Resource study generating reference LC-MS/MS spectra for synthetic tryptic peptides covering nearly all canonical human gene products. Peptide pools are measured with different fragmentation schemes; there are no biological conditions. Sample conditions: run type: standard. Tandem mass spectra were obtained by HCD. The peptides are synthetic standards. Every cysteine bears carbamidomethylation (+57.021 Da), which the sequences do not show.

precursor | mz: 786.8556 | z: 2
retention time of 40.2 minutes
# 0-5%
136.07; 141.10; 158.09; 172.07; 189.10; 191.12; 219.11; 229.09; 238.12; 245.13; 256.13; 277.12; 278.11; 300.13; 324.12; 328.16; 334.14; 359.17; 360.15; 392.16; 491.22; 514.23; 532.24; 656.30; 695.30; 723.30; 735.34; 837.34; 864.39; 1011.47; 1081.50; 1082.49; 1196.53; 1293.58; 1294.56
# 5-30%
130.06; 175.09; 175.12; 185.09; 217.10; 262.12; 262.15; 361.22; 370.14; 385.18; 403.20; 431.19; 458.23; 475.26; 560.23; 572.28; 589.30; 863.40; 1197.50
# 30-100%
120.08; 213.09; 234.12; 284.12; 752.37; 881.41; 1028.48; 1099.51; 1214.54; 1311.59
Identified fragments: [(120.08, "imm F"), (136.07, "imm Y"), (158.09, "y1-NH3"), (175.12, "y1"), (185.09, "int PD-CO"), (191.12, "int AF-CO"), (213.09, "int PD"), (219.11, "int AF"), (229.09, "int NN"), (234.12, "a2"), (245.13, "y2-NH3"), (262.12, "b2"), (262.15, "y2"), (277.12, "int FE"), (278.11, "int YN"), (284.12, "int PDA"), (328.16, "int NNV"), (334.14, "int DAF"), (359.17, "b3"), (360.15, "int FPD"), (361.22, "y3"), (392.16, "int YNN"), (431.19, "int FPDA"), (458.23, "y4-NH3"), (475.26, "y4"), (491.22, "int YNNV"), (560.23, "int PDAFE"), (572.28, "y5-NH3"), (589.30, "y5"), (656.30, "y11^2"), (723.30, "int PDAFEY"), (735.34, "y6-NH3"), (752.37, "y6"), (863.40, "y7-H2O"), (864.39, "y7-NH3"), (881.41, "y7"), (1028.48, "y8"), (1081.50, "y9-H2O"), (1082.49, "y9-NH3"), (1099.51, "y9"), (1196.53, "y10-H2O"), (1197.50, "y10-NH3"), (1214.54, "y10"), (1311.59, "y11")]
Match: NFPDAFEYNNVSR - confident, 99%
Modified residues: none
Calculated mass: 1571.7005 Da
Precursor error: -2.4 ppm
Explained intensity: 86%
Bonds covered: 11 of 12
Order taken from the database: N1-F2